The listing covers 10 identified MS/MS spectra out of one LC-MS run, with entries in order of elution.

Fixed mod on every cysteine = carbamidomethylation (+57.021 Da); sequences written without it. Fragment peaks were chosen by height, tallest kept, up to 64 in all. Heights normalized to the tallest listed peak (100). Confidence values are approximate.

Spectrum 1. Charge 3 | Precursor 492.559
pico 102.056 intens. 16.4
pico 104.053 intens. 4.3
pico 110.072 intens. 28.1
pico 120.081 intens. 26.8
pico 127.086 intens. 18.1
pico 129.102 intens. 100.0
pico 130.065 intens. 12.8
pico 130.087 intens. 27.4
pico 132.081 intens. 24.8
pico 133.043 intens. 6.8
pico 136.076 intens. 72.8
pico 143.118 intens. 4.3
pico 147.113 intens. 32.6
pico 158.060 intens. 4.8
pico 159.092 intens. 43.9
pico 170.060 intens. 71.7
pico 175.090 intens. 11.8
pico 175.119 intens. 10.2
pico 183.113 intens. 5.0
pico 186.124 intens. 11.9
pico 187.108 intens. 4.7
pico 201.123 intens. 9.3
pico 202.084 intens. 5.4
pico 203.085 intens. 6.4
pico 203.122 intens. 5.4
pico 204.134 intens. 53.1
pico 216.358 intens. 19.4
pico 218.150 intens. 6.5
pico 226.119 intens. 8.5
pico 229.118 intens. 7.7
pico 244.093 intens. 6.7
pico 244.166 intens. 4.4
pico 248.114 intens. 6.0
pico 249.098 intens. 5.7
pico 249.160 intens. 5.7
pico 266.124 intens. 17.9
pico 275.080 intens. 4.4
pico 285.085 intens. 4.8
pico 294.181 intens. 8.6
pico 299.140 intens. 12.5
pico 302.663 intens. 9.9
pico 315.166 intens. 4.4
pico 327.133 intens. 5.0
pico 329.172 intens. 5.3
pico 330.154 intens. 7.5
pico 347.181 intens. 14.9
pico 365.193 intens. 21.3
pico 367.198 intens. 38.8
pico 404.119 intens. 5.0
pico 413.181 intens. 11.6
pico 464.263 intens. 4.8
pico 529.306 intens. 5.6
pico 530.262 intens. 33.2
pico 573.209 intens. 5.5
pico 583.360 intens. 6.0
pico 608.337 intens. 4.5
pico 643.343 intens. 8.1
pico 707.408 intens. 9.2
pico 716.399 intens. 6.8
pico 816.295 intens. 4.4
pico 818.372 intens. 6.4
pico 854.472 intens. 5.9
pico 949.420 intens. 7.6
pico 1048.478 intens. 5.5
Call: WDKCNEIYYGK - 0.99
Peak identities: y(1) 147.113 | y(2) 204.134 | y(3) 367.198 | y(4) 530.262 | y(5) 643.343 | y(1)-H2O 129.102 | y(1)-NH3 130.087 | y(2)-H2O 186.124 | y(2)-NH3 187.108 | b(3)-NH3 413.181 | b(4)-NH3 573.209 | b(6)-NH3 816.295 | immonium E 102.056 | immonium C(cam) 133.043 | immonium Y 136.076 | immonium W 159.092

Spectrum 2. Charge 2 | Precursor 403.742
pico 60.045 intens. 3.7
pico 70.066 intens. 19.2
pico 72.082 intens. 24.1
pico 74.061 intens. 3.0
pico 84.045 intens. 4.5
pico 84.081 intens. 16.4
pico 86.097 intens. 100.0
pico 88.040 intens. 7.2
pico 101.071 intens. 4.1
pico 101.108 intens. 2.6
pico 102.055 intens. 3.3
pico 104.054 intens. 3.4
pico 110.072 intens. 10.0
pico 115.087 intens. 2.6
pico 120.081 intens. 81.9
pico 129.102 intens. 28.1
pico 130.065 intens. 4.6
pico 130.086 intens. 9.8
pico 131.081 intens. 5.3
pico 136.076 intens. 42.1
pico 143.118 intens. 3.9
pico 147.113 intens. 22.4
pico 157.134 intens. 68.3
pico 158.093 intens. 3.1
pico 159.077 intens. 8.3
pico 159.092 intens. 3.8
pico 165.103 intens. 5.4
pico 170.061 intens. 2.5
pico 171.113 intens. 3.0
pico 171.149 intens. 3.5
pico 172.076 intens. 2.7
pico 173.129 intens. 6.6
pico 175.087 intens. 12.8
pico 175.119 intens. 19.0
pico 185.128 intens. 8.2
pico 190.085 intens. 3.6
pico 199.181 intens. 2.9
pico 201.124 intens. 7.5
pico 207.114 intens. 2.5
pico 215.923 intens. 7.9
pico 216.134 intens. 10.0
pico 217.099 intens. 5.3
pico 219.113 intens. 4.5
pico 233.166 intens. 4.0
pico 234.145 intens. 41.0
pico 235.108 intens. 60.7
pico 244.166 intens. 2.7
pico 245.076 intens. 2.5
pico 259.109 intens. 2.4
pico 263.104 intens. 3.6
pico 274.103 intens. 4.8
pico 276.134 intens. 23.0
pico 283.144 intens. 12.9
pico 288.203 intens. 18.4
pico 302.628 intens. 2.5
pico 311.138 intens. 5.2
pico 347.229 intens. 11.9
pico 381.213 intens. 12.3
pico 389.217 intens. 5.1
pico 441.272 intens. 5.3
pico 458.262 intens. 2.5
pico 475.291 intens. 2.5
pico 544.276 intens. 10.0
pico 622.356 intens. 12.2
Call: AIFQLSK - 0.99
Peak identities: y(1) 147.113 | y(2) 234.145 | y(3) 347.229 | y(4) 475.291 | y(5) 622.356 | b(2) 185.128 | y(1)-H2O 129.102 | y(1)-NH3 130.086 | y(2)-H2O 216.134 | y(4)-NH3 458.262 | a(2) 157.134 | internal LS-CO 173.129 | internal LS 201.124 | internal FQ 276.134 | internal IFQ 389.217 | immonium S 60.045 | immonium Q-NH3 84.045 | immonium K-NH3 84.081 | immonium L/I 86.097 | immonium Q 101.071 | immonium K 101.108 | immonium F 120.081

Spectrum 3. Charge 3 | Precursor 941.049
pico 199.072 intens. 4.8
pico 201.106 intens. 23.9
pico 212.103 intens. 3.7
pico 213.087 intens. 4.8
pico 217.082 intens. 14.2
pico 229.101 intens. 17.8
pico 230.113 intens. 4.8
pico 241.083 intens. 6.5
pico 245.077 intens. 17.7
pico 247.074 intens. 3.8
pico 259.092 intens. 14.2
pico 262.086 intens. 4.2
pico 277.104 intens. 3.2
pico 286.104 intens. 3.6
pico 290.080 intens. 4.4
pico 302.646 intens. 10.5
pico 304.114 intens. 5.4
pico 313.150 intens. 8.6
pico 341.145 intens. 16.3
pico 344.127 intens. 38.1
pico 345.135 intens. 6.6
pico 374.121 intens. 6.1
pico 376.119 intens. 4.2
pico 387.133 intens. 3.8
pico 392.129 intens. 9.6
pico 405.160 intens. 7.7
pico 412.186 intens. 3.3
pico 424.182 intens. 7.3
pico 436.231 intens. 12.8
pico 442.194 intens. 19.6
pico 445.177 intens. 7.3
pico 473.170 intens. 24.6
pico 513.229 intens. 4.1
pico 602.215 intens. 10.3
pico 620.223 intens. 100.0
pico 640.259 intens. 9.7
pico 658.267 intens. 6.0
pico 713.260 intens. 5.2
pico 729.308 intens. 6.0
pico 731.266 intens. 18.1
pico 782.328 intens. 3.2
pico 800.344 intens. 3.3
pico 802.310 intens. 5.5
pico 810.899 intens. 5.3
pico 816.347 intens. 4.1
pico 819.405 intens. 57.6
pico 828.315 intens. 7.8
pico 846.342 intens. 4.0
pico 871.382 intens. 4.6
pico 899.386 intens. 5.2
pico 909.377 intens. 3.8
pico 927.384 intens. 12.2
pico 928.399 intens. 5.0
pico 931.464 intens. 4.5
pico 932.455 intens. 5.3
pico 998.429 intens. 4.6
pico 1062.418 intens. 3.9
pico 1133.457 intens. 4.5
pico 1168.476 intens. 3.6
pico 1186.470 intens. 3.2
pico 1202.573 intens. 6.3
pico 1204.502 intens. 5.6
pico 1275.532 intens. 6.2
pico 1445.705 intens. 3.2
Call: TSDTPSQESEAAAPDQTCEPVPMDEE - 0.90
Peak identities: y(2) 277.104 | y(3) 392.129 | y(5) 620.223 | y(7) 816.347 | b(3) 304.114 | b(4) 405.160 | b(8) 846.342 | b(10) 1062.418 | b(11) 1133.457 | b(12) 1204.502 | b(13) 1275.532 | y(2)-H2O 259.092 | y(3)-H2O 374.121 | y(5)-H2O 602.215 | y(8)-H2O 927.384 | b(3)-H2O 286.104 | b(12)-H2O 1186.470 | internal PSQ 313.150 | internal PDQ 341.145 | internal PMD 344.127 | internal MDE 376.119 | internal CEP 387.133 | internal PSQE 442.194 | internal PMDE 473.170 | internal PSQESE 658.267 | internal PDQTCE 731.266

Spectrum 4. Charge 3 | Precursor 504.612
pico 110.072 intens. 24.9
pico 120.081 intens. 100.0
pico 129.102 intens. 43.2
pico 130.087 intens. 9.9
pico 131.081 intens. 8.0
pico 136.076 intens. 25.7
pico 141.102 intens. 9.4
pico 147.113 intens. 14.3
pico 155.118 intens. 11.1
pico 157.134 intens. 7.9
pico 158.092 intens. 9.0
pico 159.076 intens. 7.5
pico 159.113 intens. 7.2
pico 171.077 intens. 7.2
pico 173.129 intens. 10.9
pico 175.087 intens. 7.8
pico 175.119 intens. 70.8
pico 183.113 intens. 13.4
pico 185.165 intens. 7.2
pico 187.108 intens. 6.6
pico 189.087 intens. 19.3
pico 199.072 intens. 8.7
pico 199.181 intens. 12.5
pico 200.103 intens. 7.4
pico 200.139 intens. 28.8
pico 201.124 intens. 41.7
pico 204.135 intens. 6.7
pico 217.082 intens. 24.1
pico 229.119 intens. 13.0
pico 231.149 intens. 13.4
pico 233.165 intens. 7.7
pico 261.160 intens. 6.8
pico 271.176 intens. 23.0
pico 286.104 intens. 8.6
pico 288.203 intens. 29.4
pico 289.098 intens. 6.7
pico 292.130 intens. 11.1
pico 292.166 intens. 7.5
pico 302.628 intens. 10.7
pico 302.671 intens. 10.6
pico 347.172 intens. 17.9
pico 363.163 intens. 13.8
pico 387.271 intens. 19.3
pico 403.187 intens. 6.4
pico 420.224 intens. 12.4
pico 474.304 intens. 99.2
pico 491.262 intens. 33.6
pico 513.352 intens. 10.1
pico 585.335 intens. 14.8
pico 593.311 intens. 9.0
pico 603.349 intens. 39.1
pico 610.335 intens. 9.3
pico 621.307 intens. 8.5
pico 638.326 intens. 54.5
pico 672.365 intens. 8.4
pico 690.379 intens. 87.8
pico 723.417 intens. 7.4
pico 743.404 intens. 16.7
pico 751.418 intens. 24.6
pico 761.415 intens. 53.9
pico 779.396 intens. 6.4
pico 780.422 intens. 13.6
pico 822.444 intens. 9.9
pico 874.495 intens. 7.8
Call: KYQAFLASESVIR - 0.99
Peak identities: y(1) 175.119 | y(2) 288.203 | y(3) 387.271 | y(4) 474.304 | y(5) 603.349 | y(6) 690.379 | y(7) 761.415 | y(8) 874.495 | b(2) 292.166 | b(3) 420.224 | b(4) 491.262 | b(5) 638.326 | b(6) 751.418 | b(7) 822.444 | y(1)-NH3 158.092 | y(2)-NH3 271.176 | y(5)-H2O 585.335 | y(6)-H2O 672.365 | y(7)-H2O 743.404 | b(5)-NH3 621.307 | a(5) 610.335 | a(6) 723.417 | internal AS-CO 131.081 | internal AS 159.076 | internal SV-CO 159.113 | internal SV 187.108 | internal SE-CO 189.087 | internal SE-H2O 199.072 | internal QA 200.103 | internal SE 217.082 | internal FL-CO 233.165 | internal FL 261.160 | internal YQ 292.130 | internal QAF 347.172 | immonium F 120.081 | immonium Y 136.076

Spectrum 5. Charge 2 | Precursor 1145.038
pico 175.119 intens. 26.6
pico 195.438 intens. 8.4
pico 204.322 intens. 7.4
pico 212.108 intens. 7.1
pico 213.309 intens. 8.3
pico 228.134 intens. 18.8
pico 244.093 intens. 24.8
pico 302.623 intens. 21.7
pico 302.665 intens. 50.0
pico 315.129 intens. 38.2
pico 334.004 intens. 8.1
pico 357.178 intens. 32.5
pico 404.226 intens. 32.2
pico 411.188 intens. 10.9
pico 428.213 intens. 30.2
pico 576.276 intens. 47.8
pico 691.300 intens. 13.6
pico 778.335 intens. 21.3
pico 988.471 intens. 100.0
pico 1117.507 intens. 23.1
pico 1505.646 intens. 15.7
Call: INEALGSVDCLEPLSDGDTQR - 0.99
Peak identities: y(1) 175.119 | y(3) 404.226 | y(5) 576.276 | y(6) 691.300 | y(7) 778.335 | y(9) 988.471 | y(10) 1117.507 | y(13) 1505.646 | b(2) 228.134 | b(3) 357.178 | b(4) 428.213 | b(4)-NH3 411.188 | internal NE 244.093 | internal NEA 315.129

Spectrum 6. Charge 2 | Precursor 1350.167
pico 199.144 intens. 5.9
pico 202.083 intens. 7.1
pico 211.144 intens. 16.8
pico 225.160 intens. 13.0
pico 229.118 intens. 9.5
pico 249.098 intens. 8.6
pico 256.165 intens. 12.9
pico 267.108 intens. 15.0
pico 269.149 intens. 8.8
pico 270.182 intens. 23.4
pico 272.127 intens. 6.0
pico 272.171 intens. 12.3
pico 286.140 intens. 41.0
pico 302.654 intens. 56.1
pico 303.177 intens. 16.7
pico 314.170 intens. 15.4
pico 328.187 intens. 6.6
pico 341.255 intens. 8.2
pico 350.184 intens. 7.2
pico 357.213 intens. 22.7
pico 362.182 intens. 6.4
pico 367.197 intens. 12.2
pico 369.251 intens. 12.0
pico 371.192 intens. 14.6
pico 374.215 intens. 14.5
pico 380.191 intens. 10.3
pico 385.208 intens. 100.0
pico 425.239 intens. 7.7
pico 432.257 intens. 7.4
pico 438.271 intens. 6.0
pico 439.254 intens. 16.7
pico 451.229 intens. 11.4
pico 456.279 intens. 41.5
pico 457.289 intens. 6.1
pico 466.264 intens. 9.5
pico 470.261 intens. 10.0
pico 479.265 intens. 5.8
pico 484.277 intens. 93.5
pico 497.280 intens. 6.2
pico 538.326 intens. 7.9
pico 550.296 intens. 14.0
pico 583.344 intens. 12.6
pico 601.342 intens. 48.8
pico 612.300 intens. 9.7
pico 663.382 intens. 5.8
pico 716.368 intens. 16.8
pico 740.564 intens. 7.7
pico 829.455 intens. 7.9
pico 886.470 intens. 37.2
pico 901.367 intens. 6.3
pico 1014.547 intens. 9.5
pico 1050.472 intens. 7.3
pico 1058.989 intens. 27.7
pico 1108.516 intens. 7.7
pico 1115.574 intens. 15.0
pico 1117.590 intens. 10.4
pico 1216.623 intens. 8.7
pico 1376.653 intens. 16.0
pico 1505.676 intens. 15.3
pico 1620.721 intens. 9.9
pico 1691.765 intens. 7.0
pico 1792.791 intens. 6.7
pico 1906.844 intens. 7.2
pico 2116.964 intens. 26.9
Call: VDLGVVPLGGTADECTTQGLDNLAQR - 0.99
Peak identities: y(2) 303.177 | y(3) 374.215 | y(5) 601.342 | y(6) 716.368 | y(7) 829.455 | y(8) 886.470 | y(9) 1014.547 | y(10) 1115.574 | y(11) 1216.623 | y(12) 1376.653 | y(13) 1505.676 | y(14) 1620.721 | y(15) 1691.765 | y(16) 1792.791 | y(18) 1906.844 | y(20) 2116.964 | y(20) 2+ 1058.989 | y(21) 2+ 1108.516 | b(3) 328.187 | b(4) 385.208 | b(5) 484.277 | b(6) 583.344 | y(20)-NH3 2+ 1050.472 | b(4)-H2O 367.197 | b(5)-H2O 466.264 | a(4) 357.213 | a(5) 456.279 | internal VV 199.144 | internal PL 211.144 | internal DL 229.118 | internal GVV 256.165 | internal LGV 270.182 | internal DLG 286.140 | internal LGVV 369.251

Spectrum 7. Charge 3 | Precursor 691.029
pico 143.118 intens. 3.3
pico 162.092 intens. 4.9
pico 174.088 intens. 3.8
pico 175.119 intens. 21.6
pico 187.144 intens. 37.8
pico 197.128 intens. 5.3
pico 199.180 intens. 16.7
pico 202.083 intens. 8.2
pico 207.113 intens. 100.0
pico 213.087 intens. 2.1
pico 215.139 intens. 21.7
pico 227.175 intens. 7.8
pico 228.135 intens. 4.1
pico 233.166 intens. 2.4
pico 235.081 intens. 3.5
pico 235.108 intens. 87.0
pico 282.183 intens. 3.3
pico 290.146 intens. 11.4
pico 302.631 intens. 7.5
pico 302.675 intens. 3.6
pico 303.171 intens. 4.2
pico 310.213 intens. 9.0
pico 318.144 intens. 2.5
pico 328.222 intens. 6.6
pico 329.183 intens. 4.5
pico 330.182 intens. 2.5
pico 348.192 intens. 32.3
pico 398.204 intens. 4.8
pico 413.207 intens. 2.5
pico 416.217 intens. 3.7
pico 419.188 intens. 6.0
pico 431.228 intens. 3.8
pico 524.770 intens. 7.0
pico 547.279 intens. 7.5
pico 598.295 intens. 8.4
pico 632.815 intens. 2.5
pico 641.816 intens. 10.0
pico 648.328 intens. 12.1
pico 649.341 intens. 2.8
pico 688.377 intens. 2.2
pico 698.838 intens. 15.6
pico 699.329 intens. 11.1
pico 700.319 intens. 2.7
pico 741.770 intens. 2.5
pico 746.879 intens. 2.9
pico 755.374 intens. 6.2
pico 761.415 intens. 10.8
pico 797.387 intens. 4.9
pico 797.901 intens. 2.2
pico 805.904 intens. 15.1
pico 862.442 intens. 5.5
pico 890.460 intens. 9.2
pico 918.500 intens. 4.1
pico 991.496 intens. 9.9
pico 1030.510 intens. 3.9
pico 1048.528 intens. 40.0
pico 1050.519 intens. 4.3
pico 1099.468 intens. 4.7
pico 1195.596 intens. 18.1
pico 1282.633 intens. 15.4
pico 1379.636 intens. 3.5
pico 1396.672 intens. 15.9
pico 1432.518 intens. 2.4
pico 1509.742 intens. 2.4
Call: SFLITINSFGTELTKEDR - 0.99
Peak identities: y(1) 175.119 | y(2) 290.146 | y(3) 419.188 | y(4) 547.279 | y(5) 648.328 | y(6) 761.415 | y(7) 890.460 | y(8) 991.496 | y(9) 1048.528 | y(9) 2+ 524.770 | y(10) 1195.596 | y(10) 2+ 598.295 | y(11) 1282.633 | y(11) 2+ 641.816 | y(12) 1396.672 | y(12) 2+ 698.838 | y(13) 1509.742 | y(13) 2+ 755.374 | y(14) 2+ 805.904 | y(15) 2+ 862.442 | b(2) 235.108 | b(3) 348.192 | y(9)-H2O 1030.510 | y(11)-H2O 2+ 632.815 | y(12)-NH3 1379.636 | y(13)-NH3 2+ 746.879 | y(14)-NH3 2+ 797.387 | b(3)-H2O 330.182 | a(2) 207.113 | internal NS-CO 174.088 | internal IT-CO 187.144 | internal IT-H2O 197.128 | internal LI-CO 199.180 | internal NS 202.083 | internal IT 215.139 | internal LI 227.175 | internal IN 228.135 | internal LIT-H2O 310.213 | internal LIT 328.222 | internal TIN 329.183 | internal TINS 416.217

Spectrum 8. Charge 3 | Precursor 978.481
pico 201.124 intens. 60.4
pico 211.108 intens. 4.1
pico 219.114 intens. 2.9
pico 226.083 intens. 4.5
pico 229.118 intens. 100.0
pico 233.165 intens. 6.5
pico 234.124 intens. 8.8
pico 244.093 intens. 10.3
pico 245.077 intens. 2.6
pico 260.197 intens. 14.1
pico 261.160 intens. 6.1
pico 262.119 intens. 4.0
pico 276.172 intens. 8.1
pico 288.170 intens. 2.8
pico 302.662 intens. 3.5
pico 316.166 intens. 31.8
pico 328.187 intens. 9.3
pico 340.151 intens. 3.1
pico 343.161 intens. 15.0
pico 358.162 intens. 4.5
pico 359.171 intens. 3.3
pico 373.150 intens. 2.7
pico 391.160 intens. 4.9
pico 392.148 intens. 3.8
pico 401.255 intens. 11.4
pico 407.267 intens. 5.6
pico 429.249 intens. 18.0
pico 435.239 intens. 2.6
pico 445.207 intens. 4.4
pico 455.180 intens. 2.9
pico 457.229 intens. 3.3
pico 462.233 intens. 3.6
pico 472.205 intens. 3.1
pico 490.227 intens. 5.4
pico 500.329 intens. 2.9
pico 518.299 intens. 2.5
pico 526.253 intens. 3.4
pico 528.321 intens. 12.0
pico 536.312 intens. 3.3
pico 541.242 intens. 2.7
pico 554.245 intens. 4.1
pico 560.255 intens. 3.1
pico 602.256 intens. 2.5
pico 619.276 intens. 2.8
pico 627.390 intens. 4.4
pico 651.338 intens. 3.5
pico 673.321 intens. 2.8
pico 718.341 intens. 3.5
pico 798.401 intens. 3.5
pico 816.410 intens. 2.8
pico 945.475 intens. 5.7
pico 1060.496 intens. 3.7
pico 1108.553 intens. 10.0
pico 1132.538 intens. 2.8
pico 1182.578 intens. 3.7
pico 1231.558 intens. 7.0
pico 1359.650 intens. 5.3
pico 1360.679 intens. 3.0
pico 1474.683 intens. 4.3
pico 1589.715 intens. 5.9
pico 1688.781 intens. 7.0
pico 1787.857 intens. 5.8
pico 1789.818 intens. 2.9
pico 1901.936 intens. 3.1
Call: VEVENFPAFIVVDDKGNDFFDEFKL - 0.99
Peak identities: y(2) 260.197 | y(3) 407.267 | y(4) 536.312 | y(5) 651.338 | y(6) 798.401 | y(7) 945.475 | y(8) 1060.496 | y(10) 1231.558 | y(11) 1359.650 | y(12) 1474.683 | y(13) 1589.715 | y(14) 1688.781 | y(15) 1787.857 | y(19) 2+ 1108.553 | b(2) 229.118 | b(3) 328.187 | b(4) 457.229 | b(6) 718.341 | y(4)-H2O 518.299 | b(2)-H2O 211.108 | b(5)-NH3 554.245 | a(2) 201.124 | internal AF 219.114 | internal EN-H2O 226.083 | internal FI-CO 233.165 | internal NF-CO 234.124 | internal EN 244.093 | internal DE 245.077 | internal FI 261.160 | internal NF 262.119 | internal FK 276.172 | internal FPA 316.166 | internal EVE-H2O 340.151 | internal VEN 343.161 | internal EVE 358.162 | internal NFP 359.171 | internal ENF-H2O 373.150 | internal ENF 391.160 | internal FDE 392.148 | internal PAFI 429.249 | internal EVEN 472.205 | internal VENF 490.227 | internal PAFIV 528.321 | internal PAFIVV 627.390

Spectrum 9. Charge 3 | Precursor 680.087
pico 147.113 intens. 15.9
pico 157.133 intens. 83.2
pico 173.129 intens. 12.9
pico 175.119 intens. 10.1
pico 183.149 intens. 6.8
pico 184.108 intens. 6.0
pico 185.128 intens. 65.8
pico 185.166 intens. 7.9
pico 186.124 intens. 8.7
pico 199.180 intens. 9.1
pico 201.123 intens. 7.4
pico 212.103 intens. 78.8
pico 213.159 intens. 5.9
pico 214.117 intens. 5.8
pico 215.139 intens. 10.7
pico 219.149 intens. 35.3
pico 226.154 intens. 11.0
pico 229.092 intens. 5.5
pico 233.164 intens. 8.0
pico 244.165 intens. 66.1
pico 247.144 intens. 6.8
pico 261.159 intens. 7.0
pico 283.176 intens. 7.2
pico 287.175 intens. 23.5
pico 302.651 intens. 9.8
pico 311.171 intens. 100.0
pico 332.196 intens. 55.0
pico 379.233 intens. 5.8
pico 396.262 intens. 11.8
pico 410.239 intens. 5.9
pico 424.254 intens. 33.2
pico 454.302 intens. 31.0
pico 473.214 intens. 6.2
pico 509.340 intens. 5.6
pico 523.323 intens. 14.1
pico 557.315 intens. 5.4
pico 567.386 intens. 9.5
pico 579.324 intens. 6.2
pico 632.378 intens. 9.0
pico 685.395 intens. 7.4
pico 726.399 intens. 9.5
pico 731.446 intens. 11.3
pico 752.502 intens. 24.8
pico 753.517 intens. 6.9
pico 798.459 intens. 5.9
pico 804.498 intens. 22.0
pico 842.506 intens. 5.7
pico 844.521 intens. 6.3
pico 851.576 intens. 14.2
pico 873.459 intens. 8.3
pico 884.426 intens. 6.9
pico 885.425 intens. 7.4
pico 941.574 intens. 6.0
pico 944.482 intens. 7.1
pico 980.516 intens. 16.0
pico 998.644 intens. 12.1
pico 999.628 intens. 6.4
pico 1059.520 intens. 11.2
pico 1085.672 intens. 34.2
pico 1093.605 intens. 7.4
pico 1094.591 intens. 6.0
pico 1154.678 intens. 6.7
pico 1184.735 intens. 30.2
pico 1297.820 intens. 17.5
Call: ALFVPNVIVSFVGKLPLPK - 0.99
Peak identities: y(1) 147.113 | y(2) 244.165 | y(4) 454.302 | y(5) 567.386 | y(7) 752.502 | y(8) 851.576 | y(9) 998.644 | y(10) 1085.672 | y(11) 1184.735 | y(12) 1297.820 | y(15) 2+ 804.498 | b(2) 185.128 | b(3) 332.196 | y(2)-H2O 226.154 | a(2) 157.133 | internal PN-CO 184.108 | internal VI-CO 185.166 | internal GK 186.124 | internal PN 212.103 | internal VI 213.159 | internal NV 214.117 | internal FV-CO 219.149 | internal LF-CO 233.164 | internal FV 247.144 | internal LF 261.159 | internal VPN 311.171 | internal GKLP 396.262 | internal VPNV 410.239 | internal PNVI 424.254 | internal PNVIV 523.323

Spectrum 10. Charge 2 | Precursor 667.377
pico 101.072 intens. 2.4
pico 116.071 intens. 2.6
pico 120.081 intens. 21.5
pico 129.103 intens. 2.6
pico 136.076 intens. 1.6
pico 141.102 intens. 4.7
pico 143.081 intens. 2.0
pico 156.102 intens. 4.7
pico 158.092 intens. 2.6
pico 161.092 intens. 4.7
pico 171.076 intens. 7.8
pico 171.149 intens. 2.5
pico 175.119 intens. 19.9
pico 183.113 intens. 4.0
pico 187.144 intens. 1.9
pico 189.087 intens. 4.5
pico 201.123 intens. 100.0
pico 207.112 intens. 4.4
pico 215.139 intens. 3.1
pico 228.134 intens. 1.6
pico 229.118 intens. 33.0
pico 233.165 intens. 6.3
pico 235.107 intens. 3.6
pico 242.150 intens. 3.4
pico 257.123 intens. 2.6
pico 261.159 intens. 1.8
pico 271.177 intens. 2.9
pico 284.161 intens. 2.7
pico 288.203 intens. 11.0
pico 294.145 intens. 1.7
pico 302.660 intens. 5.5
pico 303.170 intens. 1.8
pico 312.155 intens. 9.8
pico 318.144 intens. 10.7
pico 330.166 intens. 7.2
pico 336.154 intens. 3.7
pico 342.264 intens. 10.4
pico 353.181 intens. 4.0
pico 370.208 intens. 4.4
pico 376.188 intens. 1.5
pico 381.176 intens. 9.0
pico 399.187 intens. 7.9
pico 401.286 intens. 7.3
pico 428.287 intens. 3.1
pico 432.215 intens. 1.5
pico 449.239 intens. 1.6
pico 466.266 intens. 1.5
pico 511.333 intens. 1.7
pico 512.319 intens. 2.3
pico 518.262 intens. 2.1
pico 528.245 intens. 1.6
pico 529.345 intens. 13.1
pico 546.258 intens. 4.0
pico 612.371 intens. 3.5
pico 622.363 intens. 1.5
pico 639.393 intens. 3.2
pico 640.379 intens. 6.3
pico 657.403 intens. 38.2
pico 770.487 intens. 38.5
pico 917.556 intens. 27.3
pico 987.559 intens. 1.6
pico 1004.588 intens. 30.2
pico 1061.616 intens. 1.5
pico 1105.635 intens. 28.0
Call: DITSFIQQLLR - 0.99
Peak identities: y(1) 175.119 | y(2) 288.203 | y(3) 401.286 | y(4) 529.345 | y(5) 657.403 | y(6) 770.487 | y(7) 917.556 | y(8) 1004.588 | y(9) 1105.635 | b(2) 229.118 | b(3) 330.166 | y(1)-NH3 158.092 | y(2)-NH3 271.177 | y(4)-H2O 511.333 | y(4)-NH3 512.319 | y(5)-NH3 640.379 | y(8)-NH3 987.559 | b(3)-H2O 312.155 | b(4)-H2O 399.187 | b(5)-H2O 546.258 | a(2) 201.123 | internal TS-CO 161.092 | internal TS-H2O 171.076 | internal IT-CO 187.144 | internal TS 189.087 | internal SF-CO 207.112 | internal IT 215.139 | internal FI-CO 233.165 | internal SF 235.107 | internal IQ 242.150 | internal QQ 257.123 | internal FI 261.159 | internal TSF-H2O 318.144 | internal TSF 336.154 | internal IQQ 370.208 | internal ITSF 449.239 | immonium Q 101.072 | immonium F 120.081

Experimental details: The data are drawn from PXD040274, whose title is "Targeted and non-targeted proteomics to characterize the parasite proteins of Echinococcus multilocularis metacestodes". Species: Echinococcus multilocularis. Sample conditions: material: metacestode vesicle tissue; method: nanoLC C18, Q Exactive, data-dependent label-free. The digestion used trypsin. Fragmentation technique: HCD.